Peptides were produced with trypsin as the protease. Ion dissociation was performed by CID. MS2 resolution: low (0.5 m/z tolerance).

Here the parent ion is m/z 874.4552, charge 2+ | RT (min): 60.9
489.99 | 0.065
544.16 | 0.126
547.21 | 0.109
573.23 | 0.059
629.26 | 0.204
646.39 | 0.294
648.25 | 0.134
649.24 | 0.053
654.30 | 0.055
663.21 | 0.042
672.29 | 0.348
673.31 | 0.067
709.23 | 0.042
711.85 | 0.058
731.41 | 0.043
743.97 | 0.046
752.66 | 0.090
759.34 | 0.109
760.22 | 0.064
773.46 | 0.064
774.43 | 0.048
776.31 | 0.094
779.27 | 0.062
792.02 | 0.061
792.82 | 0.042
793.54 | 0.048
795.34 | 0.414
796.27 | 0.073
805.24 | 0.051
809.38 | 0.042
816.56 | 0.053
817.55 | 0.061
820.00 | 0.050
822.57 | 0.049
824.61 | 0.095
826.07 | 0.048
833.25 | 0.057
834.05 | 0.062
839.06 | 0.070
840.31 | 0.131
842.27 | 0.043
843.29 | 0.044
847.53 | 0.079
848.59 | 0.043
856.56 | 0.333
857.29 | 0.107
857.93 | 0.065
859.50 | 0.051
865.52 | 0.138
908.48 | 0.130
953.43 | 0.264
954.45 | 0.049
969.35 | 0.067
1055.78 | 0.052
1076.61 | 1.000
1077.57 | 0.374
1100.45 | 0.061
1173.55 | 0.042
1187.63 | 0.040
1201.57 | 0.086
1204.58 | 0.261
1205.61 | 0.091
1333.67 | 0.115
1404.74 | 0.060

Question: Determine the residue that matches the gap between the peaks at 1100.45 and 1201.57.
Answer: The spacing of 101.12 matches threonine (T), whose residue mass is 101.05.

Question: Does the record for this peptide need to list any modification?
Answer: No, nothing to report.

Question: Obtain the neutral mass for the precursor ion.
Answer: Neutral mass: 1746.896 Da; formula: (m/z − 1.00728) × 2.

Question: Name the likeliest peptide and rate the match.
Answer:
#1 MLVAEQPAIFTGSEVR, 99%

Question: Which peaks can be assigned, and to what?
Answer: b(5) = 544.16 | y(5) = 547.21 | y(6) = 648.25 | y(6) isotope = 649.24 | b(6)-H2O = 654.30 | b(6) = 672.29 | b(6) isotope = 673.31 | y(14)²⁺ = 752.66 | y(7) = 795.34 | y(7) isotope = 796.27 | b(8) = 840.31 | p-H2O²⁺ = 865.52 | y(8) = 908.48 | b(9) = 953.43 | b(9) isotope = 954.45 | y(10) = 1076.61 | y(10) isotope = 1077.57 | b(10) = 1100.45 | a(11) = 1173.55 | y(11)-NH3 = 1187.63 | b(11) = 1201.57 | y(11) = 1204.58 | y(11) isotope = 1205.61 | y(12) = 1333.67 | y(13) = 1404.74

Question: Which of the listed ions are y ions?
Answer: y5, y6, y7, y8, y10, y11, y12, y13 and y14.

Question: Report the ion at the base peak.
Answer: Ion y(10) is the peak at m/z 1076.61: the last 10 residues (PAIFTGSEVR), charge 1+.

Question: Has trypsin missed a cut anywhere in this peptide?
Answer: Count: 0.

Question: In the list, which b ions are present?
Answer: b5, b6, b8, b9, b10 and b11.